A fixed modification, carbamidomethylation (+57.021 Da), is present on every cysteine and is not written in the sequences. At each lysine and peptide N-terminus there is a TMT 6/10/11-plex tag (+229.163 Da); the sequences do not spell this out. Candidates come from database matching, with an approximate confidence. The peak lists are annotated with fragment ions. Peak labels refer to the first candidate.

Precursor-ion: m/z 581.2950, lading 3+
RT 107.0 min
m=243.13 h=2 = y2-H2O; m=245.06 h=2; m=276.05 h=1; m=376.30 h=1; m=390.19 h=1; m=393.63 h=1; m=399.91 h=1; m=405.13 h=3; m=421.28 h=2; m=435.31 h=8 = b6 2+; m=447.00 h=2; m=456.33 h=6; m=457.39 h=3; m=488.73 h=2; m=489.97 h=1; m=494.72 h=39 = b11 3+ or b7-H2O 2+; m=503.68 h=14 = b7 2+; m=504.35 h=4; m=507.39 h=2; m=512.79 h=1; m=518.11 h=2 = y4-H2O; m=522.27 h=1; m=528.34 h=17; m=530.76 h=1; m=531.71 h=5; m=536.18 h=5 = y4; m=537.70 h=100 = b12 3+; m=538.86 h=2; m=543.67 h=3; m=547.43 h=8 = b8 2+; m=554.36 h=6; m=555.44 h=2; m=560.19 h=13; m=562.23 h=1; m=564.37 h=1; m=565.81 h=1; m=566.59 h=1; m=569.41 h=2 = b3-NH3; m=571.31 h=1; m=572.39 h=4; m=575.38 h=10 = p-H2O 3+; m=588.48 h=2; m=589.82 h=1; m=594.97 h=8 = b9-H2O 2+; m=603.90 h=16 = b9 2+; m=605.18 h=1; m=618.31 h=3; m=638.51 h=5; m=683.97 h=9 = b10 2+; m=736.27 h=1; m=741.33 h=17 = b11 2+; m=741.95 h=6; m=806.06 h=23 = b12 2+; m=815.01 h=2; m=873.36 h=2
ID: ARESPVHSICDEL
Certainty: secure
Formula: C70[13C]4H121N20[15N]O25S; Calculated monoisotopic mass: 1740.8668 Da; Intensity explained: 69%; Bond coverage: 7 of 12; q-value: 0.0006; Source protein: Fructose-1,6-bisphosphatase 1 (Fbp1, P19112); Position in protein: 350-362; Termini: one end was not made by the enzyme

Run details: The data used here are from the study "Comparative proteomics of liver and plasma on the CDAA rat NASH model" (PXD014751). The sample derives from Rattus norvegicus. The digesting enzyme was trypsin. The spectra come from Orbitrap Fusion Lumos, and fragmentation was by CID. MS2 resolution: low (0.5 m/z tolerance).